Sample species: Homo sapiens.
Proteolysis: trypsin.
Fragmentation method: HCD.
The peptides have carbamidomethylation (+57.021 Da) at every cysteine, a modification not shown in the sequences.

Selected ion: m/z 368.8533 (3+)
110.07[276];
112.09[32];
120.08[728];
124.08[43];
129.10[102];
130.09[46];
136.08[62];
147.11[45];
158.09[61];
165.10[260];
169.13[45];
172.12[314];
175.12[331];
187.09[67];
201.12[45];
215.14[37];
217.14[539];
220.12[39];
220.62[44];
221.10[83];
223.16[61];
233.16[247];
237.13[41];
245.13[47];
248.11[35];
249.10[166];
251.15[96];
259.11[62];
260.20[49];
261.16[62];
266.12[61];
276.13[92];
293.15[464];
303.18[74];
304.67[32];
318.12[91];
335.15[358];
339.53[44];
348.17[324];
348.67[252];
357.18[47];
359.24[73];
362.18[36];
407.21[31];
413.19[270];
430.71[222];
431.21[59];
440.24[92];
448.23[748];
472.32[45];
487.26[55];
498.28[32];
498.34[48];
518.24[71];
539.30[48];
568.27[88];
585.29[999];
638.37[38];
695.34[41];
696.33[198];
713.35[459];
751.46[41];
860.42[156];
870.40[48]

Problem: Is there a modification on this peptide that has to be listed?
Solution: No, none to report.

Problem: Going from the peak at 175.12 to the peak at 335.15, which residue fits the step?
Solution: That is a gap of 160.03, so it matches cysteine (C) with carbamidomethylation (residue mass 160.03).

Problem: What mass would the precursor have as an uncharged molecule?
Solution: 1103.538 Da. Working: subtract the proton mass 1.00728 from the m/z, then multiply by 3.

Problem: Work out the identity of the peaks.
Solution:
175.12  y1 +R
335.15  y2 +C
448.23  y3 +L
585.29  y4 +H
293.15  y4^2
713.35  y5 +Q
357.18  y5^2
860.42  y6 +F
430.71  y6^2
487.26  y7^2 +L
245.13  b2 +ML
158.09  y1-17
318.12  y2-17
431.21  y3-17
568.27  y4-17
696.33  y5-17
348.67  y5-17^2
217.14  a2
223.16  int. HL-28
233.16  int. LF-28
251.15  int. HL
261.16  int. LF
266.12  int. QH
276.13  int. FQ
413.19  int. FQH
110.07  imm H
112.09  imm R-17
120.08  imm F

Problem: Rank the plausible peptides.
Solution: MLFQHLCR (99%)

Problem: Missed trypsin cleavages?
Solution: No missed sites.

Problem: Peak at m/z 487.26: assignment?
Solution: The m/z 487.26 peak is y7^2, meaning the last 7 residues (LFQHLCR), charge 2+.

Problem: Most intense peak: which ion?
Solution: It is y4 at m/z 585.29: the last 4 residues (HLCR), charge 1+.